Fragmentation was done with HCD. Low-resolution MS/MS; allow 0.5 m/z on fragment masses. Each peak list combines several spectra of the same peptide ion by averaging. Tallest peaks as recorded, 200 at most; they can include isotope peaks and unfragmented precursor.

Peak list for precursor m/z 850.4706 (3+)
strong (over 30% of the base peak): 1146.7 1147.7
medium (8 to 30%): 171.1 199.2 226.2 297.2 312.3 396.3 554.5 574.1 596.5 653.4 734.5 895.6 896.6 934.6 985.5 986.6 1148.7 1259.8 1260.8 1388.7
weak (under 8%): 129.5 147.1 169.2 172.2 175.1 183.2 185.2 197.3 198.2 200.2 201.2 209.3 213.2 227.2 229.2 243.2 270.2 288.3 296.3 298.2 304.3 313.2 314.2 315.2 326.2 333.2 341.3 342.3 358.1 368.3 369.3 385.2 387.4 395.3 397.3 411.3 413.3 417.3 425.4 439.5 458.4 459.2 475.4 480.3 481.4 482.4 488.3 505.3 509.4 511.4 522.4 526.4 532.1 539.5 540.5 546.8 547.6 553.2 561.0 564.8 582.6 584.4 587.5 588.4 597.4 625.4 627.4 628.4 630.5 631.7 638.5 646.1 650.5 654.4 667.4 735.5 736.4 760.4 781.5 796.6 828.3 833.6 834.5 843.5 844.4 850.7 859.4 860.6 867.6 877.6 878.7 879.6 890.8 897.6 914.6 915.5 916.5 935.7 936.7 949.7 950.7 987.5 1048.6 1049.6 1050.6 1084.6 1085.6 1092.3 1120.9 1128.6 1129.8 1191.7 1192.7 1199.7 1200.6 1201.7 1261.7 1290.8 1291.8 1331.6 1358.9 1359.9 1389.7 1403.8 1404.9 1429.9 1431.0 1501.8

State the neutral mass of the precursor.
Subtract 1.00728 from the m/z and multiply the result by 3: 2548.390 Da.

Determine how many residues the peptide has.
Residue count: 23.

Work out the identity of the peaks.
175.1 y1; 226.2 b2-NH3; 243.2 b2; 288.3 y2; 312.3 a3; 387.4 y3; 458.4 y4; 459.2 y4 iso1; 554.5 b5; 574.1 y10++; 596.5 b11++; 630.5 y11++; 667.4 b6; 734.5 y6; 735.5 y6 iso1; 796.6 b7; 833.6 y7; 895.6 b8; 896.6 b8 iso1; 934.6 y8; 935.7 y8 iso1; 1049.6 y9; 1050.6 y9 iso1; 1146.7 y10; 1147.7 y10 iso1; 1191.7 b11; 1192.7 b11 iso1; 1259.8 y11; 1260.8 y11 iso1; 1290.8 b12; 1291.8 b12 iso1; 1358.9 y12; 1359.9 y12 iso1; 1403.8 b13; 1404.9 b13 iso1; 1429.9 y13; 1431.0 y13 iso1

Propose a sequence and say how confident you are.
NKPVDIEVPQAVLPDTVFEAVLR
Chance of being right: 0.99